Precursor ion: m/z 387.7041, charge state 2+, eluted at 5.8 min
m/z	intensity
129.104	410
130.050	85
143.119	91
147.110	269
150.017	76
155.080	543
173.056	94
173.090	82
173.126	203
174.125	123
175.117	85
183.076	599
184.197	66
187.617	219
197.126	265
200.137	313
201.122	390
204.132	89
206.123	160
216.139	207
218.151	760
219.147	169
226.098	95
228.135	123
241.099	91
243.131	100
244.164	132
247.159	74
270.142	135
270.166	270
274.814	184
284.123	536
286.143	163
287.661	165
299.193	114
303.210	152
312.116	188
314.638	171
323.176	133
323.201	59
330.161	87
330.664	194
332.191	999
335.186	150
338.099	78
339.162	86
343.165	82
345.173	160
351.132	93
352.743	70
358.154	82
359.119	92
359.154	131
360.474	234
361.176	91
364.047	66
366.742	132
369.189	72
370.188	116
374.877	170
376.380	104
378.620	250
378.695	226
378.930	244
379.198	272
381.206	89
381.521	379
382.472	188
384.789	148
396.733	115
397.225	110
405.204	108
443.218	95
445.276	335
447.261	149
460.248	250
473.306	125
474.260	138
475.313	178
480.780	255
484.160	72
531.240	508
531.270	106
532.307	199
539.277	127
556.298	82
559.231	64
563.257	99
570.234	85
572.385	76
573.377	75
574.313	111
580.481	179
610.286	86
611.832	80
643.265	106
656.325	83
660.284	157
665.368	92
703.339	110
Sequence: EAELNAK
Chance of being right: 99%
Modified residues: none; Mass error: +2.2 ppm; Explained intensity: 27%; Bond coverage: 6 of 6; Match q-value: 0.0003; From protein: Nucleobindin-1 (NUCB1, Q02818); Protein positions: 358-364; Precursor neutral mass: 773.394 Da; Order taken from the database: none
Ion assignments: 147.110 = y1, 173.090 = a2, 183.076 = b2-H2O, 200.137 = y2-H2O, 201.122 = y2-NH3, 218.151 = y2, 287.661 = y5++, 312.116 = b3-H2O, 323.176 = y6++, 332.191 = y3, 378.695 = parent-H2O++, 443.218 = b4, 445.276 = y4, 556.298 = y5-H2O, 574.313 = y5, 610.286 = b6-H2O

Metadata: Source organism: Homo sapiens. Recorded for this sample: strain: HepaRG; material: differentiated HepaRG cells. For digestion, trypsin was used. Tandem mass spectra were obtained on 6550 iFunnel Q-TOF LC/MS.